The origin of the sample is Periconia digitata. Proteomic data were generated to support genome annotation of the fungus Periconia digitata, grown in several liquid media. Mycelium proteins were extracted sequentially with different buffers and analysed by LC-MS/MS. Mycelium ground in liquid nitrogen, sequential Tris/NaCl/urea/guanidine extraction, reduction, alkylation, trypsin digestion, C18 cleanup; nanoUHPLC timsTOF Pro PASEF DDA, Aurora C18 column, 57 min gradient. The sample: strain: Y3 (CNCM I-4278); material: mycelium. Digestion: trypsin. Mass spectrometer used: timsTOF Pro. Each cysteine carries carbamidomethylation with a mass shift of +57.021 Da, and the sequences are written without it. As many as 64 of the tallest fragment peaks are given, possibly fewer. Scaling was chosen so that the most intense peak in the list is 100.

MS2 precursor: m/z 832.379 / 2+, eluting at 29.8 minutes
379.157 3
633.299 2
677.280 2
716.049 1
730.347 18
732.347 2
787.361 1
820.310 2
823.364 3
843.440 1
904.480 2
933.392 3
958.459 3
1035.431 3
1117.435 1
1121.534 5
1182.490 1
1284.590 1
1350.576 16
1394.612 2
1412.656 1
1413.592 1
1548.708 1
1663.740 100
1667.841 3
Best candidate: SYQYYDLPPMTER with an M+1 precursor
Posterior probability: 0.90
Modifications: none
Molecular formula: C75H107N17O24S
Neutral mass: 1662.743 Da (M+1 peak)
Residues whose order the peaks leave open: S1-Y2, P9-R13
Marked peaks:
379.157 3 b3
633.299 2 y5
677.280 2 ?
716.049 1 ?
730.347 18 y6
732.347 2 ?
787.361 1 ?
820.310 2 b6
823.364 3 precursor-NH3^2
843.440 1 y7
904.480 2 ?
933.392 3 b7
958.459 3 y8
1035.431 3 ?
1117.435 1 ?
1121.534 5 y9
1182.490 1 ?
1284.590 1 y10
1350.576 16 ?
1394.612 2 y11-H2O
1412.656 1 y11
1413.592 1 ?
1548.708 1 ?
1663.740 100 ?
1667.841 3 ?